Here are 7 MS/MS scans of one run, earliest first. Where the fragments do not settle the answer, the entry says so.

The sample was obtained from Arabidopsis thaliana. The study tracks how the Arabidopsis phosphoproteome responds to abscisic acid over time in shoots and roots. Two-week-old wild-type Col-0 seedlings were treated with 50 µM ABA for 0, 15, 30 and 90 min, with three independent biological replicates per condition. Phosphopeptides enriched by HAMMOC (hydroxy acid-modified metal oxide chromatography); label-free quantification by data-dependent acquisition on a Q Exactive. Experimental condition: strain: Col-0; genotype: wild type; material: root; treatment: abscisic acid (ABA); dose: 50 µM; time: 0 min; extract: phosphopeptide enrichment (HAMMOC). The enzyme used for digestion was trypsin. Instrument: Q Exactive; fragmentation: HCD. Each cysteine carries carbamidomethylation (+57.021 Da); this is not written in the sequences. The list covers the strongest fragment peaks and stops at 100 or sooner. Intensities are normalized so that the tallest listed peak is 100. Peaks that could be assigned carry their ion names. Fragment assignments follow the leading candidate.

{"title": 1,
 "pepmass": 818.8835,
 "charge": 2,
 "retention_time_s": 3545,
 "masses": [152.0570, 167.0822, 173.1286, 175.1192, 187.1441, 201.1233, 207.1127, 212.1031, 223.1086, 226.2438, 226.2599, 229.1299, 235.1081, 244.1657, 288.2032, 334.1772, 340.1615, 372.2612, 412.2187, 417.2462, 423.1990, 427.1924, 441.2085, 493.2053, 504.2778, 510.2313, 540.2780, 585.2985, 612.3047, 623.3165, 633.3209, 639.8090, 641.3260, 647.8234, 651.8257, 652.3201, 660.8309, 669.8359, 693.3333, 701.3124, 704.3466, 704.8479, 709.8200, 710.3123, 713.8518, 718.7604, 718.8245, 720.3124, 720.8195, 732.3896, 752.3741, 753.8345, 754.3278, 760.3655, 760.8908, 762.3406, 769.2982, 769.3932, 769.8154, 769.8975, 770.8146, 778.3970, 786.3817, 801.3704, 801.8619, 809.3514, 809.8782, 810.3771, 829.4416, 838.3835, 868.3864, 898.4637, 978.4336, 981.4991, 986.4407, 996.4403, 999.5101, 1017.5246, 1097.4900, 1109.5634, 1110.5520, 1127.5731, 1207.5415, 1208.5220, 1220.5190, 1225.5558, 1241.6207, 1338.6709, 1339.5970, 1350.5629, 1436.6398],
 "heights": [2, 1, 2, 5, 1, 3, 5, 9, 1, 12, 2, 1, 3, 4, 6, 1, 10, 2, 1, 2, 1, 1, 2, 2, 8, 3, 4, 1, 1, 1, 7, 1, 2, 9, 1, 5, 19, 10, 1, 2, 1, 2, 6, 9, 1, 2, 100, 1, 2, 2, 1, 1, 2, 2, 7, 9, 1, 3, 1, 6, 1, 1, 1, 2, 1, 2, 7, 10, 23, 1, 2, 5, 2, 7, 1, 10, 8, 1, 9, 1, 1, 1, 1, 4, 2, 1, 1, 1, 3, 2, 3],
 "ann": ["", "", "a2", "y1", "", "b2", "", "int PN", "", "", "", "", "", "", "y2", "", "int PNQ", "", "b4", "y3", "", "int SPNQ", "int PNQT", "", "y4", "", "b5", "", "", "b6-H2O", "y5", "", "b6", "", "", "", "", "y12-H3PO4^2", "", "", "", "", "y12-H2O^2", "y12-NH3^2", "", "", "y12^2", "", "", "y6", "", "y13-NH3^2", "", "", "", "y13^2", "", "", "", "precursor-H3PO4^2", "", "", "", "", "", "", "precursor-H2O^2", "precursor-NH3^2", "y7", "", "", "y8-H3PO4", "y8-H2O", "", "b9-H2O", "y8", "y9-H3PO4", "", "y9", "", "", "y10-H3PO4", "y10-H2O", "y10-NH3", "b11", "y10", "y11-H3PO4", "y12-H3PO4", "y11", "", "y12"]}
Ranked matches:
* LSPNQTS[Phospho]PVESELR (confidence 99%)
Formula: C65H110N19O28P
Explained intensity: 69%
Bonds covered: 13 of 13
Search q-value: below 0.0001

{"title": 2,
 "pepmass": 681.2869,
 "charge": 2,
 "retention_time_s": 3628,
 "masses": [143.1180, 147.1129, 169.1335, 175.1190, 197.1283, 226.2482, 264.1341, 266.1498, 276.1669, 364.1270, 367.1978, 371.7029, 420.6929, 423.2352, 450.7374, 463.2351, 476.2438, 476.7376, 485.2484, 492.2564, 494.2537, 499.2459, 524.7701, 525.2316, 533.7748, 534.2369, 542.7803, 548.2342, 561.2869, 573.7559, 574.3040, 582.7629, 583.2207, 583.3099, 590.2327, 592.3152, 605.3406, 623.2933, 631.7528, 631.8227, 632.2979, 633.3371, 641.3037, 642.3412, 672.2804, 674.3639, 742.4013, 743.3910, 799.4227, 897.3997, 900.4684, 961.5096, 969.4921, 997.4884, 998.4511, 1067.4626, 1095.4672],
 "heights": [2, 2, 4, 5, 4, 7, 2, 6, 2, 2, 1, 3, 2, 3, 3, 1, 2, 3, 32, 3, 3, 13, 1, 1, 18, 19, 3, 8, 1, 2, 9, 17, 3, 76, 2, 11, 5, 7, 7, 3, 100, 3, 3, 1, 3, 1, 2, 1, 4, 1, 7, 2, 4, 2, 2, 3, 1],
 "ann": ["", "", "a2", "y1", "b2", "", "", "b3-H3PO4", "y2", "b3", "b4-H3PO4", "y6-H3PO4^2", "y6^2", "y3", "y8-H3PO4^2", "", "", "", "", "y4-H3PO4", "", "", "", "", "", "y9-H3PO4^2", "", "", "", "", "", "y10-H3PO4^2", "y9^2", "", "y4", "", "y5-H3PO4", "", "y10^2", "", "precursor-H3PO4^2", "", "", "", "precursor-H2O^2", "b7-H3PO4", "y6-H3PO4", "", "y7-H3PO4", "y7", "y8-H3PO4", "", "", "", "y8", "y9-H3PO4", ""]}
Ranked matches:
* VPS[Phospho]TGHLS[Phospho]FTR (confidence 99%)
Formula: C53H86N16O22P2
Explained intensity: 49%
Bonds covered: 9 of 10
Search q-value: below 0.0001

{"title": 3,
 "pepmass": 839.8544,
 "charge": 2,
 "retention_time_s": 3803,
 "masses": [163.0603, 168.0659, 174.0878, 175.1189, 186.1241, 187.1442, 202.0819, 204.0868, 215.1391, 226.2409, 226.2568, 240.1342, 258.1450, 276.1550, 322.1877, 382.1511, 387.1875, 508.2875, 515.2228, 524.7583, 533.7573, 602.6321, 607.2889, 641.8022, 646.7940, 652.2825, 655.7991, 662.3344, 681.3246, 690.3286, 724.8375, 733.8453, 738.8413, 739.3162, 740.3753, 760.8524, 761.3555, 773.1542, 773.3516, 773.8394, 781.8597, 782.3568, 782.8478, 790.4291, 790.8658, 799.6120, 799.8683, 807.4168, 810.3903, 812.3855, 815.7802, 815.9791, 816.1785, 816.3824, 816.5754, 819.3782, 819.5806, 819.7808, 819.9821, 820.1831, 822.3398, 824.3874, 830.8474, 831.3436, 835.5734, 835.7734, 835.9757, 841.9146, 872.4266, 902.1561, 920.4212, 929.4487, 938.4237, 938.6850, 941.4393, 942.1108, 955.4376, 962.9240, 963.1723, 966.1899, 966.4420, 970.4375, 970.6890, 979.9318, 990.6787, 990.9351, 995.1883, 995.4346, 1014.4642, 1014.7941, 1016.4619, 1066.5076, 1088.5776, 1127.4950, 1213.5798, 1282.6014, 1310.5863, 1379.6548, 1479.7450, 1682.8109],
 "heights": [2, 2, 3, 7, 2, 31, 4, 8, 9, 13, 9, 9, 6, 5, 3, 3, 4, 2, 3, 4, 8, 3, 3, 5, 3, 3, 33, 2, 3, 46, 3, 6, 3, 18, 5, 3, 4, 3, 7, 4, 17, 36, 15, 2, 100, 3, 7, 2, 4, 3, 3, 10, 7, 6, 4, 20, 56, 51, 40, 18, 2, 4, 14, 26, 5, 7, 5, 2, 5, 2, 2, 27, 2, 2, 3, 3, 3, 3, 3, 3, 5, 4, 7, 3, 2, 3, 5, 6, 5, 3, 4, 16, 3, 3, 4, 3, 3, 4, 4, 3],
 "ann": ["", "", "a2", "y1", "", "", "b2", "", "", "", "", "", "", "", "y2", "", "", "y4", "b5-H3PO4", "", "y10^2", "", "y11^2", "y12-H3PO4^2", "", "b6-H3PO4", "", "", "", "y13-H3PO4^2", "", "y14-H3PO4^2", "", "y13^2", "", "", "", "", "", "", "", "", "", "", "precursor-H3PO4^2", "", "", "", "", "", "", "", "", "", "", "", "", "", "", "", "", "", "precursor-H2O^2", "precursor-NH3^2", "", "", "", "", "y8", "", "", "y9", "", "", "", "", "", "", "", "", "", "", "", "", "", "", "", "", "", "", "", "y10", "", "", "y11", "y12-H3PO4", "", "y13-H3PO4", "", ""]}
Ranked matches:
* NSPS[Phospho]FHGGSGYSVFR (confidence 99%)
Formula: C71H100N21O25P
Explained intensity: 34%
Bonds covered: 8 of 14
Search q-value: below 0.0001

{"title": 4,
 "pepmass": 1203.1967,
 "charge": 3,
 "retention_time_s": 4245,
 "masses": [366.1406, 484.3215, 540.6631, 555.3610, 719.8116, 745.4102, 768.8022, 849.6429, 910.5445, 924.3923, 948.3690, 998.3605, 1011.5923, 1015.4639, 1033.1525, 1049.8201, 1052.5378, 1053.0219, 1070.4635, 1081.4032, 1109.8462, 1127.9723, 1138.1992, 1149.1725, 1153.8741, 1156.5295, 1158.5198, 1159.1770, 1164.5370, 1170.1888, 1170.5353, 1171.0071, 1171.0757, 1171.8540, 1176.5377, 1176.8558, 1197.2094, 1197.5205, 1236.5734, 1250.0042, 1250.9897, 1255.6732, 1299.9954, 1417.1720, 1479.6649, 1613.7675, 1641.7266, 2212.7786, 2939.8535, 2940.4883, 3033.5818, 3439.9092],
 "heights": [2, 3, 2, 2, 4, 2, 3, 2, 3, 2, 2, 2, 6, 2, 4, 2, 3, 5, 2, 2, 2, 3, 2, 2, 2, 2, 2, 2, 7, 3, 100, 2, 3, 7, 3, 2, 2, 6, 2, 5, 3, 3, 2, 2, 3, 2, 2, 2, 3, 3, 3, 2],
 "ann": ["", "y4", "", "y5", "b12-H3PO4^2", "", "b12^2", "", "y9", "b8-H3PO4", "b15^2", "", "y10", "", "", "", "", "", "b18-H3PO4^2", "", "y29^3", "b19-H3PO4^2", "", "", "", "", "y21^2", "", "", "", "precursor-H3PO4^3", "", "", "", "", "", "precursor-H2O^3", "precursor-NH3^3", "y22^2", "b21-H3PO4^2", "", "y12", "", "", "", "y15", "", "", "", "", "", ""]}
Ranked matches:
* [Acetyl]-AS[Phospho]TEPERENREDETEVNEDEDTGAQVAPIVR (confidence 55%)
* [Acetyl]-AST[Phospho]EPERENREDETEVNEDEDTGAQVAPIVR (confidence 35%)

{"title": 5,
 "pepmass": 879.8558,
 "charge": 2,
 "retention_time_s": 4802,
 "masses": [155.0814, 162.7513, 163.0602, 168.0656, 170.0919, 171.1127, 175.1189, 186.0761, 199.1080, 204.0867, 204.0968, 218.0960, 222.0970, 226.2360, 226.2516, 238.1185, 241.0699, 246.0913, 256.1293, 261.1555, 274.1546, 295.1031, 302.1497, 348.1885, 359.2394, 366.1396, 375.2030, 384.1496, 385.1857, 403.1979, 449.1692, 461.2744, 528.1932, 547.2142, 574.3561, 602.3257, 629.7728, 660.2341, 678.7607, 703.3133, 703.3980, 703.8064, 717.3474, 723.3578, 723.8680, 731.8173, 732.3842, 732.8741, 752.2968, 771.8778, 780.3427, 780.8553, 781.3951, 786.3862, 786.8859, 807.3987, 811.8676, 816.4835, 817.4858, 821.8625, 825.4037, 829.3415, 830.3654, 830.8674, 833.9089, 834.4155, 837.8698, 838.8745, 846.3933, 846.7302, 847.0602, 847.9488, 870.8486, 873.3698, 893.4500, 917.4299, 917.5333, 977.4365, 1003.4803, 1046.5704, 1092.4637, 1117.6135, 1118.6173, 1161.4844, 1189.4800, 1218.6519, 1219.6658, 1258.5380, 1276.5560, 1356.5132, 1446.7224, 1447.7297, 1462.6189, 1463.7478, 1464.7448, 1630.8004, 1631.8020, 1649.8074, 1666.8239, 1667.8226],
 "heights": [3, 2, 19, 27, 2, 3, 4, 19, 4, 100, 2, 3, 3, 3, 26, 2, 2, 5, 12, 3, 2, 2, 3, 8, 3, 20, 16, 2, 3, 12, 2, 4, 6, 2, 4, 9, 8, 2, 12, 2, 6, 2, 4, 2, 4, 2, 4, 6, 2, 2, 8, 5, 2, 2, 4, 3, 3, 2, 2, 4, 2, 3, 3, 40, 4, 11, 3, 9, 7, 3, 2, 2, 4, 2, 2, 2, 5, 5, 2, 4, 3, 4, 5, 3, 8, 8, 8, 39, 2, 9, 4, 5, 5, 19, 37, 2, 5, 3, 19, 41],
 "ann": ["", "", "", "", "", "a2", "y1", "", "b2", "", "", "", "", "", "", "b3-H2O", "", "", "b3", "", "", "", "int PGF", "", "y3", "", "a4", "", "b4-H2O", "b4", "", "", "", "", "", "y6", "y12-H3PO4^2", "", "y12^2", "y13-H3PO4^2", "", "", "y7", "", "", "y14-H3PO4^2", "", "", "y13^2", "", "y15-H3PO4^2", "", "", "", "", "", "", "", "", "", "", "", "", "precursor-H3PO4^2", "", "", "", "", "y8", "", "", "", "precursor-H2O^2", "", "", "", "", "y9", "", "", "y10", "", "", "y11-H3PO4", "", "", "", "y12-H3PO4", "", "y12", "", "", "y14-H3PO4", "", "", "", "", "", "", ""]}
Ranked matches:
* TPGFPS[Phospho]DMEDGGEIAR (confidence 99%)
Formula: C70H108N19O30PS
Explained intensity: 28%
Bonds covered: 10 of 15
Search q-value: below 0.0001

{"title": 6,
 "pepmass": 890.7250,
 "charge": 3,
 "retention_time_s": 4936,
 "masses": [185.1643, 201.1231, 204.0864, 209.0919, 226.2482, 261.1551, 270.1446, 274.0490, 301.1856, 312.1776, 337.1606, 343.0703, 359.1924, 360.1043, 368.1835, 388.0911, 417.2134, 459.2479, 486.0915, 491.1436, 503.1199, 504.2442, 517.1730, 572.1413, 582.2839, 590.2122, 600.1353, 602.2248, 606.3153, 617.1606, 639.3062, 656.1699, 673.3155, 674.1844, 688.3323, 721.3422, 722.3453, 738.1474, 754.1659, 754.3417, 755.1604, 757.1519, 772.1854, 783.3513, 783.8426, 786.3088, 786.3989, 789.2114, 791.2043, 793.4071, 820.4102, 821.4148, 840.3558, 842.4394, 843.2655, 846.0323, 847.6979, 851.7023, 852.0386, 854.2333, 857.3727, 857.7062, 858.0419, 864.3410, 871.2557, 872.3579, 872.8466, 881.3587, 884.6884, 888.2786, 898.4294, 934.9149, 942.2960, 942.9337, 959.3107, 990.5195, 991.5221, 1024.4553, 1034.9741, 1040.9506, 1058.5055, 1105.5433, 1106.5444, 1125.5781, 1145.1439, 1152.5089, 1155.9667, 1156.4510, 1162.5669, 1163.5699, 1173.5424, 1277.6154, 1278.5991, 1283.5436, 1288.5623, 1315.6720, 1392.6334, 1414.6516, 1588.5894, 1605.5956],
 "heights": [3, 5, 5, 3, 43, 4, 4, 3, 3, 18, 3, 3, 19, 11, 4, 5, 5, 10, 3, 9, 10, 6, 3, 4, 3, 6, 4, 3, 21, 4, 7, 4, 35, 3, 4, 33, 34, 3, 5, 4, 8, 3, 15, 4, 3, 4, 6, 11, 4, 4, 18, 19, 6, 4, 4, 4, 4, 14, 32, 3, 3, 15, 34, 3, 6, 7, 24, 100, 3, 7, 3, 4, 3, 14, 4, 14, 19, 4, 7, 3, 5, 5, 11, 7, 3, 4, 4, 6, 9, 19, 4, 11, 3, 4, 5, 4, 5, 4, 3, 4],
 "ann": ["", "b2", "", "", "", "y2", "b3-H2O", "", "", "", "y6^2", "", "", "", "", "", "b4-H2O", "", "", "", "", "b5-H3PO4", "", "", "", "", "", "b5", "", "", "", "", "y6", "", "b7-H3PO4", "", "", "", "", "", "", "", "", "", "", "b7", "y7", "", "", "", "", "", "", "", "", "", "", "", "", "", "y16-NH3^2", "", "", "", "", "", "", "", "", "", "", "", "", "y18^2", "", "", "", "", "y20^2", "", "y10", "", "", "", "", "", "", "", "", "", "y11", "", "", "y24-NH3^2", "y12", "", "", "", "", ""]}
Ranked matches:
* SLSFS[Phospho]PSPGTNVQDDGSQLPAEDNK (confidence 55%)
* SLS[Phospho]FSPSPGTNVQDDGSQLPAEDNK (confidence 25%)
* S[Phospho]LSFSPSPGTNVQDDGSQLPAEDNK (confidence 5%)

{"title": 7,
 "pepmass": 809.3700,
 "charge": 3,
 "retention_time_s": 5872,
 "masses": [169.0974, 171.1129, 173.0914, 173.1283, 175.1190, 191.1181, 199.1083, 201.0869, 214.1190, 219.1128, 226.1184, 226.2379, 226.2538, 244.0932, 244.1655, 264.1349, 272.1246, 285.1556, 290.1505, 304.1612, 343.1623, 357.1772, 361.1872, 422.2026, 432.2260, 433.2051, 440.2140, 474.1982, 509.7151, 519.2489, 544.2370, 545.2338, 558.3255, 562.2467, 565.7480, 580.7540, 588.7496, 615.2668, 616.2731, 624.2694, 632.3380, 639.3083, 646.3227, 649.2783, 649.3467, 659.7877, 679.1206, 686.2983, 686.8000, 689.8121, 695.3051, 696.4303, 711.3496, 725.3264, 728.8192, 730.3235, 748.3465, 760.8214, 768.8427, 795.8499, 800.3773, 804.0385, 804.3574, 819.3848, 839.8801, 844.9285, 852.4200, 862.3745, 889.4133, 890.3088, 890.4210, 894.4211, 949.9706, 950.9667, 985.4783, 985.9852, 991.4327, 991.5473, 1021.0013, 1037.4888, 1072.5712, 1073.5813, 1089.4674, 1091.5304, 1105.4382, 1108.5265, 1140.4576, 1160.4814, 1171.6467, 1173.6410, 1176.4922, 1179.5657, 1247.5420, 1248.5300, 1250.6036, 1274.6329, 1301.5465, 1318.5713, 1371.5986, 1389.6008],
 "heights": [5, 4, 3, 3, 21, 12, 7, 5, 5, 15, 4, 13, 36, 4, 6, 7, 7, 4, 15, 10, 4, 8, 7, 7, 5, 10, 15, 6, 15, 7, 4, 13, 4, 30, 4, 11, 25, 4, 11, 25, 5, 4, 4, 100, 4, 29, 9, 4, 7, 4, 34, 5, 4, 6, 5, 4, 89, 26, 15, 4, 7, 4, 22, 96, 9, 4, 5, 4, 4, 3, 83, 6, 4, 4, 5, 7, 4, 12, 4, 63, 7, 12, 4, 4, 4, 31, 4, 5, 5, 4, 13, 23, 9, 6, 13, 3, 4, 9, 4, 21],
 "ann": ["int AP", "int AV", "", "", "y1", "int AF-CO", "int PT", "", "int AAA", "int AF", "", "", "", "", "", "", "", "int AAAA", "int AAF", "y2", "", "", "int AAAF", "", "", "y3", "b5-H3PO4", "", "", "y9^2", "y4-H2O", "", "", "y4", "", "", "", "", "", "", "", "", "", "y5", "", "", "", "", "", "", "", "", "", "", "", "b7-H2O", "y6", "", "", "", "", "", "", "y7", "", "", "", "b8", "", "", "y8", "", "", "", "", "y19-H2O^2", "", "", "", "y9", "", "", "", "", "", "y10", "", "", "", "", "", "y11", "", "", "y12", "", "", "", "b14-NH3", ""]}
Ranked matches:
* S[Phospho]APTTPINQNAAAAFAAVSEEER selected as M+1 (confidence 90%)
Formula: C99H158N29O40P
Explained intensity: 53%
Bonds covered: 13 of 22